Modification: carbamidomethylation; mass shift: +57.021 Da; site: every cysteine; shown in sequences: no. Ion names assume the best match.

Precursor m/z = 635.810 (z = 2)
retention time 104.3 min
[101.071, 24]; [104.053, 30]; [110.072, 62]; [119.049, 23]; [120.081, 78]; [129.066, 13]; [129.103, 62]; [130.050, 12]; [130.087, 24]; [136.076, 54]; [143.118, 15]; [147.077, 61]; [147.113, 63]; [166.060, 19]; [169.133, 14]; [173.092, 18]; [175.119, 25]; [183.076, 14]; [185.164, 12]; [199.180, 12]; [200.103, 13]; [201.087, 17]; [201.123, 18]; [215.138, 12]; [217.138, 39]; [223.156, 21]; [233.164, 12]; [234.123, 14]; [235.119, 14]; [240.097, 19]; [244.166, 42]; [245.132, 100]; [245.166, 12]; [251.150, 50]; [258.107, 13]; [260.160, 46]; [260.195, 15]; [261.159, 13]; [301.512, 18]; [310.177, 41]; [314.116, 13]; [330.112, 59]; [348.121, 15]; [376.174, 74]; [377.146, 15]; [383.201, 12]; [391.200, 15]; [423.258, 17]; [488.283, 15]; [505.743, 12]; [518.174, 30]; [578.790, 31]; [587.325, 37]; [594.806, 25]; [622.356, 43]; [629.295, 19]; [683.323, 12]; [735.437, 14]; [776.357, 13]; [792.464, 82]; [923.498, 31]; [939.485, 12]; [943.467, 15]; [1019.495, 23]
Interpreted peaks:
- 147.113: y1
- 310.177: y2
- 423.258: y3
- 622.356: y5
- 735.437: y6
- 792.464: y7
- 923.498: y8
- 201.087: b2
- 348.121: b3
- 129.103: y1-H2O
- 130.087: y1-NH3
- 183.076: b2-H2O
- 330.112: b3-H2O
- 518.174: b5-H2O
- 173.092: a2
- 101.071: Imm-Q
- 104.053: Imm-M
- 136.076: Imm-Y
Suggested sequence: EAM[+15.9949]MGLAQLYK
ID confidence: tentative, 55%
Not ruled out: EAM[+15.9949]MGLAQIYK - tentative, 40%
Mass alone cannot separate the I and L versions.

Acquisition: The enzyme used for digestion was trypsin. Spectra were acquired by HCD fragmentation; the instrument was Q Exactive.